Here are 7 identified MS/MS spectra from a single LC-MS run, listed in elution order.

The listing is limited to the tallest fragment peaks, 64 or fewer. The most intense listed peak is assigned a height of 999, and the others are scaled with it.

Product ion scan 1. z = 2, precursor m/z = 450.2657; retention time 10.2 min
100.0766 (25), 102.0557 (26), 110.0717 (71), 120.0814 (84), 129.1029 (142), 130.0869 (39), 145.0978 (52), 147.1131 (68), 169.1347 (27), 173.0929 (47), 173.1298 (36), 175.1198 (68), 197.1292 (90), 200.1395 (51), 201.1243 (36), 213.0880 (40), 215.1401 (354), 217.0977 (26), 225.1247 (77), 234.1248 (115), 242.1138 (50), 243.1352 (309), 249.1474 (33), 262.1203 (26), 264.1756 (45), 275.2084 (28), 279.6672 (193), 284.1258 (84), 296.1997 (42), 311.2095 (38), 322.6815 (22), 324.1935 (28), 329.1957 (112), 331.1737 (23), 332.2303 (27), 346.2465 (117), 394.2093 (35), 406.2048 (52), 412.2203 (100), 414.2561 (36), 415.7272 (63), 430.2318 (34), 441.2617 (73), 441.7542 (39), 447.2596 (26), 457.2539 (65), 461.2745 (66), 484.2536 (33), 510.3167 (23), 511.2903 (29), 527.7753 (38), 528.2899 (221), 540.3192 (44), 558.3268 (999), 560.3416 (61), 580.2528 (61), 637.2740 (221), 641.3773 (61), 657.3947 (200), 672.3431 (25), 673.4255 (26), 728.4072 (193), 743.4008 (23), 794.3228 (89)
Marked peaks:
558.33 → y5
215.14 → a2
243.14 → b2
657.39 → y6
279.67 → y5^2+
129.10 → y1-H2O
346.25 → y3
412.22 → int(PDAK)
197.13 → int(VP)
284.13 → int(PDA)
225.12 → b2-H2O
441.26 → p-H2O^2+
147.11 → y1
461.27 → y4
200.14 → int(AK)
540.32 → y5-H2O
213.09 → int(PD)
441.75 → p-NH3^2+
130.09 → y1-NH3
324.19 → b3-H2O
275.21 → y2
169.13 → int(VP-CO)
102.06 → a1
Best match: ELVPDAKK [99%]
Modifications: none | Intensity explained: 57%

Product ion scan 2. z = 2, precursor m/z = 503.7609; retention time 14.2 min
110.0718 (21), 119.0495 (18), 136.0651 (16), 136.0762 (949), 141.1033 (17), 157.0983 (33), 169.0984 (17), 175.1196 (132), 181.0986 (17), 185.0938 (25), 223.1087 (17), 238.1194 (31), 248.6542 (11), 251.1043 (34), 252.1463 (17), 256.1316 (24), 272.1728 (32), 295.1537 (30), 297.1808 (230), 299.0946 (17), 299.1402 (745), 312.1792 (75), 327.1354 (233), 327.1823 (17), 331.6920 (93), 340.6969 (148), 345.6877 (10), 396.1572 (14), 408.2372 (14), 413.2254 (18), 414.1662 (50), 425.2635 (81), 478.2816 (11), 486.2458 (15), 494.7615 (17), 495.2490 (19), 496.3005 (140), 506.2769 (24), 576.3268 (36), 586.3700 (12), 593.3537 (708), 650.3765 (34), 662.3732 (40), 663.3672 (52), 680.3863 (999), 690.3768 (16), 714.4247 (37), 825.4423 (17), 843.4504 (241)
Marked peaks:
680.39 → y6
136.08 → immonium Y
299.14 → a2
593.35 → y5
843.45 → y7
327.14 → b2
297.18 → y5^2+
340.70 → y6^2+
496.30 → y4
175.12 → y1
331.69 → y6-H2O^2+
425.26 → y3
312.18 → y2
414.17 → b3
662.37 → y6-H2O
576.33 → y5-NH3
251.10 → int(YS)
157.10 → int(SP-CO)
238.12 → int(SPA-H2O)
295.15 → y2-NH3
185.09 → int(SP)
256.13 → int(SPA)
110.07 → immonium H
495.25 → p-NH3^2+
413.23 → y7-H2O^2+
141.10 → int(PA-CO)
223.11 → int(YS-CO)
825.44 → y7-H2O
169.10 → int(PA)
396.16 → b3-H2O
408.24 → y3-NH3
248.65 → y4^2+
Best match: YYSPAIHR [99%]
Modifications: none | Intensity explained: 94%

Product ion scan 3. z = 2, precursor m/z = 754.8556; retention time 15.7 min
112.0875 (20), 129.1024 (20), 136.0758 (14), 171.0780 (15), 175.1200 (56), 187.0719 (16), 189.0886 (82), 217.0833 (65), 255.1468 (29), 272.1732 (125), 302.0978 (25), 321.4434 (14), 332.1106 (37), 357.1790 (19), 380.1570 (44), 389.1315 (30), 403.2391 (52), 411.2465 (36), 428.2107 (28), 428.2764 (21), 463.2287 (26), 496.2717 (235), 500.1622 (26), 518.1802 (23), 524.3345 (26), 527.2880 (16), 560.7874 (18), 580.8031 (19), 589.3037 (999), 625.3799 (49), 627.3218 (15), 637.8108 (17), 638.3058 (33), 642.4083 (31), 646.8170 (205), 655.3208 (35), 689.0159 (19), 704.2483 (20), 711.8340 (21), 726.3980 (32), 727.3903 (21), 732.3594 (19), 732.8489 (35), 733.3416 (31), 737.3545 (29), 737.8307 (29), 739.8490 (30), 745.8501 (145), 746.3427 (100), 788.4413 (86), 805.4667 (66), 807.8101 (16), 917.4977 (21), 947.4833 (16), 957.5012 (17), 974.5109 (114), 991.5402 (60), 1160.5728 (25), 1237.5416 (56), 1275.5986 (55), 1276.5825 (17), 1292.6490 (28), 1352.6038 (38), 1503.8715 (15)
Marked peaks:
589.30 → y10^2+
496.27 → y8^2+
646.82 → y11^2+
745.85 → p-H2O^2+
272.17 → y2
974.51 → y8-NH3
746.34 → p-NH3^2+
788.44 → y6-NH3
189.09 → a2
805.47 → y6
217.08 → b2
991.54 → y8
1237.54 → b11
175.12 → y1
1275.60 → y11-NH3
403.24 → y6^2+
625.38 → y5-NH3
332.11 → b3
411.25 → y3-NH3
638.31 → y11-NH3^2+
642.41 → y5
389.13 → b4
255.15 → y2-NH3
524.33 → y4-NH3
500.16 → b5-H2O
1160.57 → y10-NH3
302.10 → int(EDG)
518.18 → b5
428.28 → y3
917.50 → y7-NH3
704.25 → b7
112.09 → immonium R-NH3
560.79 → y9^2+
637.81 → y11-H2O^2+
187.07 → int(GE)
136.08 → immonium Y
Best match: SEDGEGEYTLRPR [99%]
Modifications: none | Intensity explained: 82%

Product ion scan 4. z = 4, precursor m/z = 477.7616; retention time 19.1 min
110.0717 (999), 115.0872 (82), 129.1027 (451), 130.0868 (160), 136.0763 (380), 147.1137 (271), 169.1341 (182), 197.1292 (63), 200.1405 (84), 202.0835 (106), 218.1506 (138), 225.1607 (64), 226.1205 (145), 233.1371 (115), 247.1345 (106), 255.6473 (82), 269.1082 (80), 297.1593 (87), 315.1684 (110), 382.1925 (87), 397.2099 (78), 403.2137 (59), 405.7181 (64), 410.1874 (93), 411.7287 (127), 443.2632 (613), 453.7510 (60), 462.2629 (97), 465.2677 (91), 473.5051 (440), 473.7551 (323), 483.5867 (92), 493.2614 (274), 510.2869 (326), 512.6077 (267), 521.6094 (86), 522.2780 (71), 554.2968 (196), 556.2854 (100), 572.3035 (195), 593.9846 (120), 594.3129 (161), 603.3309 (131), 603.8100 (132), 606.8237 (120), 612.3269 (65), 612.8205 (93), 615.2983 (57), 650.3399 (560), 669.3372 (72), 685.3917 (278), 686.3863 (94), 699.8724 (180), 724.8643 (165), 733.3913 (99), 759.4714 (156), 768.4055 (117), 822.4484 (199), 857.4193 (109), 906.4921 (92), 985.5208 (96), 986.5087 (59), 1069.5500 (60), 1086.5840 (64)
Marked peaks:
110.07 → immonium H
443.26 → y4
650.34 → y11^2+
129.10 → y1-H2O
473.51 → p-NH3^4+
136.08 → immonium Y
510.29 → b4
473.76 → p-NH3^4+ M+1
685.39 → y6
493.26 → y8^2+
147.11 → y1
512.61 → y13^3+
822.45 → y7
554.30 → y5-H2O
572.30 → y5
699.87 → y12^2+
130.09 → y1-NH3
226.12 → int(PQ)
218.15 → y2
603.81 → b10-NH3^2+
411.73 → y7^2+
606.82 → y10^2+
593.98 → y15^3+
768.41 → y13^2+
315.17 → int(SNL)
247.13 → b4-NH3^2+
202.08 → int(SN)
556.29 → y14^3+
733.39 → b12^2+
462.26 → b8^2+
985.52 → y8
906.49 → b8-NH3
297.16 → int(PQA)
382.19 → int(LMH)
521.61 → b13^3+
200.14 → y2-H2O
255.65 → b4^2+
269.11 → int(MH)
397.21 → b7-NH3^2+
612.33 → b10^2+
225.16 → b2-NH3
1086.58 → b9
405.72 → b7^2+
1069.55 → b9-NH3
453.75 → b8-NH3^2+
403.21 → y7-NH3^2+
Best match: KLMHVSNLYHIEPQAK [99%]
Modifications: none | Intensity explained: 82%

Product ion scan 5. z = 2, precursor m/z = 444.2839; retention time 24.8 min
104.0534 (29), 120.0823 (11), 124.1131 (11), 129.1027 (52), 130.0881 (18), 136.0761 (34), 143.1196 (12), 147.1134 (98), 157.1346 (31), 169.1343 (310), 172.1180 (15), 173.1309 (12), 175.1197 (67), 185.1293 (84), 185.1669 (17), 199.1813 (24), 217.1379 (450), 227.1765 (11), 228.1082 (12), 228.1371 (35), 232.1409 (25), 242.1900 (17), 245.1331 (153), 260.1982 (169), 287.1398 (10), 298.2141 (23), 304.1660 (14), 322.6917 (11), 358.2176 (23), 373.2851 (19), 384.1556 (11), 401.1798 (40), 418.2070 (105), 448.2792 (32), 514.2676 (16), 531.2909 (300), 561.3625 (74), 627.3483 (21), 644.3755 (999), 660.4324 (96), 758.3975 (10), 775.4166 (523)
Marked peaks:
260.20 → y2
147.11 → y1
660.43 → y6
561.36 → y5
129.10 → y1-H2O
228.14 → b3
448.28 → y4
130.09 → y1-NH3
Best match: GGIVLSTLK [90%]
Modifications: none | Intensity explained: 14%

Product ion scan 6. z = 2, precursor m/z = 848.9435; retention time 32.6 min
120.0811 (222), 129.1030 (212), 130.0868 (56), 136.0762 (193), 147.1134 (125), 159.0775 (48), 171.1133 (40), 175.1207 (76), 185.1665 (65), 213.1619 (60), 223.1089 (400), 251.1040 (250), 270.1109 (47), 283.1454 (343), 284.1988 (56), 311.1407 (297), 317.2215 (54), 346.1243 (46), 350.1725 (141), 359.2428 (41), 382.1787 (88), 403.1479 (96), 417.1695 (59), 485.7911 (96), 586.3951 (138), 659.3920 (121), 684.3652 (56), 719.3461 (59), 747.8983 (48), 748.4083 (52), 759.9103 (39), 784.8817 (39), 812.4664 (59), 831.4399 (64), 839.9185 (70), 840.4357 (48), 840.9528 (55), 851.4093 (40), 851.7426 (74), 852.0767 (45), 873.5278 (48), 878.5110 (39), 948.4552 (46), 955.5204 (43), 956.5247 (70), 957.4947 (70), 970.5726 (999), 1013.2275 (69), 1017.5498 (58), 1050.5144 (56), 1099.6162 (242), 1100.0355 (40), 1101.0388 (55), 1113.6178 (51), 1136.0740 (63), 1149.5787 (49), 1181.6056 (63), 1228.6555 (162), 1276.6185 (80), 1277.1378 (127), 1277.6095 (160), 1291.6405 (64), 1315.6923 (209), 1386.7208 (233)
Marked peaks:
970.57 → y9
283.15 → a2
311.14 → b2
1099.62 → y10
1386.72 → y13
120.08 → immonium F
1315.69 → y12
136.08 → immonium Y
1228.66 → y11
659.39 → y6
485.79 → y9^2+
382.18 → b3
175.12 → y1
185.17 → int(VL-CO)
213.16 → int(VL)
284.20 → int(VLA)
159.08 → int(AS)
873.53 → y8
346.12 → int(SEE)
359.24 → y3
Best match: YFASEEPTINSVLAR [90%]
Modifications: none | Intensity explained: 51%

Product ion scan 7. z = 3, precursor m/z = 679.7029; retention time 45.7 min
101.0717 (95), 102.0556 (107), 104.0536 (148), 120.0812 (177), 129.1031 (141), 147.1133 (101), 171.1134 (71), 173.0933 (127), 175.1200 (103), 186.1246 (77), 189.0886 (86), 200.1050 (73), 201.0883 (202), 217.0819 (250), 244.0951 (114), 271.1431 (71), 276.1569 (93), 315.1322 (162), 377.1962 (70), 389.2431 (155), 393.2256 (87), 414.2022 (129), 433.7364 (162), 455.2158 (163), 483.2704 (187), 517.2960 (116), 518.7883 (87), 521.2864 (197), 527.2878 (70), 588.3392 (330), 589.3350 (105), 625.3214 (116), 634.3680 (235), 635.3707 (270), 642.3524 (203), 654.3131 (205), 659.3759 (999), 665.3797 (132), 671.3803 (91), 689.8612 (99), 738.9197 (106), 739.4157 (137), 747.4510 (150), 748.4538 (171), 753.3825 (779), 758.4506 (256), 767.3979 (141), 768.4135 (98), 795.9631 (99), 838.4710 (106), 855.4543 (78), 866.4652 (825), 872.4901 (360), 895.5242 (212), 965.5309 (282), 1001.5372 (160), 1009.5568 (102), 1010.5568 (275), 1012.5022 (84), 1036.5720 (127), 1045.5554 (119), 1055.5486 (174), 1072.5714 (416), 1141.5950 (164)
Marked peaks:
659.38 → y6
866.47 → b8
753.38 → b7
1072.57 → y10
872.49 → y8
588.34 → y5
965.53 → b9
758.45 → y7
654.31 → int(PELDAQ)
642.35 → y6-NH3
201.09 → int(AE)
1055.55 → y10-NH3
455.22 → int(PELD)
315.13 → int(DAQ)
1001.54 → y9
389.24 → y3
129.10 → y1-H2O
414.20 → int(VAEN)
173.09 → int(AE-CO)
1036.57 → b10
517.30 → y4
625.32 → b6
244.10 → int(EN)
102.06 → immonium E
838.47 → a8
147.11 → y1
101.07 → immonium Q
276.16 → y2
855.45 → y8-NH3
200.11 → int(AQ)
271.14 → int(AAQ)
171.11 → int(VA)
Best match: VPELDAQLVAENVAAQIEK [99%]
Modifications: none | Intensity explained: 62%
Apparently also in the isolation window: TDMDFLIQFAR [z=2] - y1 175.12, b2 217.08, y3 393.23, y4 521.29, y5 634.37, y6 747.45, y8 1009.56

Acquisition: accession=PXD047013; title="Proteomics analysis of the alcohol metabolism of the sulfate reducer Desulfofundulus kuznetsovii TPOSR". Source species: Desulfofundulus sp. TPOSR. Experimental condition: strain: TPOSR (DSM 110707); genome: GCF_011393055.1; material: cells; treatment: lactate (20 mM) as electron donor; time: mid-exponential phase. Digestion: trypsin. MS/MS on Orbitrap Exploris 480, fragmentation by HCD.